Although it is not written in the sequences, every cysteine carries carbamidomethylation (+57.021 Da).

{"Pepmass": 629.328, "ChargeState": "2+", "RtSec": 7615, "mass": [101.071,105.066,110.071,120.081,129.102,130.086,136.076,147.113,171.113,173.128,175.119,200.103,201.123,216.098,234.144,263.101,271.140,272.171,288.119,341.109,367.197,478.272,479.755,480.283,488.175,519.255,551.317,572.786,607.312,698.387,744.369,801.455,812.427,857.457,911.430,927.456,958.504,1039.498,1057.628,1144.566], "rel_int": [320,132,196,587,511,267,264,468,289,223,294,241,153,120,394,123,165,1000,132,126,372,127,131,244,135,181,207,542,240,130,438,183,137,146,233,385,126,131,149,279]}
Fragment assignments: 110.07 is H immonium; 129.10 is y(1)-H2O; 130.09 is y(1)-NH3; 147.11 is y(1); 171.11 is b(2); 234.14 is y(2); 288.12 is int. GET; 478.27 is y(4); 479.76 is y(8)^2; 572.79 is y(10)^2; 607.31 is y(5); 744.37 is y(6); 857.46 is y(7); 911.43 is b(8); 958.50 is y(8); 1144.57 is y(10)
Candidate peptides:
1. IGETLHEMLSK [almost certain]
Mods: none
Elemental formula: C54H92N14O18S
Protein: Fibrous sheath-interacting protein 2 (FSIP2, Q5CZC0)
Position in protein: 1436-1446
Taxon: Homo sapiens
Order taken from the database: none

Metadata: Sample species: Homo sapiens. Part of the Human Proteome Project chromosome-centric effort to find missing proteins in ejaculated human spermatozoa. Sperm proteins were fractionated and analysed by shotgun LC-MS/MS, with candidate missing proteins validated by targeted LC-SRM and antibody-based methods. Recorded for this sample: material: ejaculated spermatozoa. Enzyme used for proteolysis: trypsin. Spectra were acquired by HCD fragmentation.